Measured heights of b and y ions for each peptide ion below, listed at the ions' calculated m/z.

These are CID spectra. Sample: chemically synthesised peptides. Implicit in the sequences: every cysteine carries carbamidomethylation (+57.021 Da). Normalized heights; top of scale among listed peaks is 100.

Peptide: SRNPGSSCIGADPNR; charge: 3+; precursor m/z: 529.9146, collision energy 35
[
193.611 -> I=1 [y3²⁺]
228.122 -> I=3 [b4²⁺]
244.140 -> I=2 [b2]
251.124 -> I=2 [y4²⁺]
300.148 -> I=2 [b6²⁺]
315.154 -> I=6 [y6²⁺]
343.664 -> I=2 [b7²⁺]
358.183 -> I=4 [b3]
371.696 -> I=14 [y7²⁺]
386.215 -> I=24 [y3]
423.680 -> I=25 [b8²⁺]
451.711 -> I=9 [y8²⁺]
455.236 -> I=1 [b4]
480.222 -> I=83 [b9²⁺]
495.227 -> I=8 [y9²⁺]
501.242 -> I=24 [y4]
508.733 -> I=32 [b10²⁺]
512.258 -> I=21 [b5]
538.743 -> I=1 [y10²⁺]
544.251 -> I=18 [b11²⁺]
572.279 -> I=18 [y5]
599.290 -> I=4 [b6]
601.765 -> I=31 [b12²⁺]
615.780 -> I=6 [y12²⁺]
629.300 -> I=100 [y6]
672.802 -> I=3 [y13²⁺]
686.322 -> I=7 [b7]
707.312 -> I=3 [b14²⁺]
742.384 -> I=16 [y7]
846.352 -> I=11 [b8]
902.415 -> I=2 [y8]
959.436 -> I=4 [b9]
]

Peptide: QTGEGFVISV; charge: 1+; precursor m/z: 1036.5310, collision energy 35
[
416.178 -> I=4 [b4]
417.271 -> I=9 [y4]
473.199 -> I=2 [b5]
564.339 -> I=4 [y5]
620.267 -> I=9 [b6]
621.361 -> I=4 [y6]
719.336 -> I=43 [b7]
750.403 -> I=2 [y7]
807.425 -> I=23 [y8]
832.420 -> I=100 [b8]
908.472 -> I=2 [y9]
919.452 -> I=60 [b9]
]

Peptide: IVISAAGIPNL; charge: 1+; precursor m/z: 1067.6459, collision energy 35
[
343.198 -> I=3 [y3]
456.282 -> I=1 [y4]
513.303 -> I=7 [y5]
555.350 -> I=3 [b6]
584.340 -> I=6 [y6]
612.372 -> I=39 [b7]
725.456 -> I=100 [b8]
742.409 -> I=1 [y8]
936.551 -> I=3 [b10]
]

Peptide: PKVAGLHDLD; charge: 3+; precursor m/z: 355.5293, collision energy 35
[
134.045 -> I=13 [y1]
226.155 -> I=2 [b2]
247.129 -> I=4 [y2]
325.223 -> I=3 [b3]
396.261 -> I=2 [b4]
409.730 -> I=46 [b8²⁺]
453.282 -> I=8 [b5]
466.272 -> I=100 [b9²⁺]
484.264 -> I=2 [y9²⁺]
]

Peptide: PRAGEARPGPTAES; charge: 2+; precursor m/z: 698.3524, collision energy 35
[
235.092 -> I=1 [y2]
254.161 -> I=8 [b2]
325.198 -> I=1 [b3]
369.704 -> I=1 [b7²⁺]
382.220 -> I=3 [b4]
446.741 -> I=4 [b9²⁺]
495.267 -> I=3 [b10²⁺]
504.230 -> I=4 [y5]
507.746 -> I=1 [y10²⁺]
511.262 -> I=41 [b5]
536.257 -> I=3 [y11²⁺]
545.791 -> I=4 [b11²⁺]
581.310 -> I=7 [b12²⁺]
582.299 -> I=8 [b6]
645.831 -> I=100 [b13²⁺]
649.826 -> I=27 [y13²⁺]
658.304 -> I=35 [y7]
738.401 -> I=12 [b7]
814.405 -> I=5 [y8]
885.442 -> I=56 [y9]
892.475 -> I=1 [b9]
1014.485 -> I=2 [y10]
1071.506 -> I=10 [y11]
1142.544 -> I=28 [y12]
]

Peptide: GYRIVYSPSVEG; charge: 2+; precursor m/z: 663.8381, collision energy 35
[
205.082 -> I=3 [y2]
304.150 -> I=2 [y3]
377.193 -> I=7 [b3]
468.751 -> I=1 [b8²⁺]
488.235 -> I=39 [y5]
490.277 -> I=5 [b4]
512.267 -> I=4 [b9²⁺]
553.796 -> I=20 [y10²⁺]
561.801 -> I=26 [b10²⁺]
575.267 -> I=36 [y6]
589.346 -> I=27 [b5]
626.322 -> I=100 [b11²⁺]
635.327 -> I=3 [y11²⁺]
738.330 -> I=14 [y7]
752.409 -> I=50 [b6]
837.399 -> I=2 [y8]
839.441 -> I=49 [b7]
936.494 -> I=1 [b8]
950.483 -> I=4 [y9]
1023.526 -> I=7 [b9]
1122.594 -> I=38 [b10]
]

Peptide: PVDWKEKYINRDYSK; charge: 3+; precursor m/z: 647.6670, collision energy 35
[
197.128 -> I=2 [b2]
234.145 -> I=1 [y2]
312.155 -> I=8 [b3]
397.208 -> I=13 [y3]
442.237 -> I=2 [b7²⁺]
498.235 -> I=3 [b4]
512.235 -> I=2 [y4]
523.769 -> I=1 [b8²⁺]
529.767 -> I=3 [y8²⁺]
580.311 -> I=2 [b9²⁺]
593.814 -> I=11 [y9²⁺]
626.330 -> I=7 [b5]
658.336 -> I=3 [y10²⁺]
668.336 -> I=1 [y5]
715.383 -> I=3 [b11²⁺]
722.383 -> I=15 [y11²⁺]
755.372 -> I=3 [b6]
772.896 -> I=41 [b12²⁺]
782.379 -> I=6 [y6]
815.423 -> I=37 [y12²⁺]
854.428 -> I=9 [b13²⁺]
872.936 -> I=100 [y13²⁺]
883.467 -> I=2 [b7]
895.463 -> I=3 [y7]
897.944 -> I=19 [b14²⁺]
922.471 -> I=22 [y14²⁺]
1058.526 -> I=4 [y8]
1186.621 -> I=1 [y9]
]

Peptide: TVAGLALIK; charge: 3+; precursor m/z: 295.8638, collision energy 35
[
130.602 -> I=17 [y2²⁺]
147.113 -> I=26 [y1]
187.144 -> I=52 [y3²⁺]
201.123 -> I=26 [b2]
222.663 -> I=4 [y4²⁺]
260.197 -> I=83 [y2]
272.160 -> I=4 [b3]
279.205 -> I=17 [y5²⁺]
329.182 -> I=83 [b4]
373.281 -> I=100 [y3]
444.318 -> I=4 [y4]
513.303 -> I=17 [b6]
]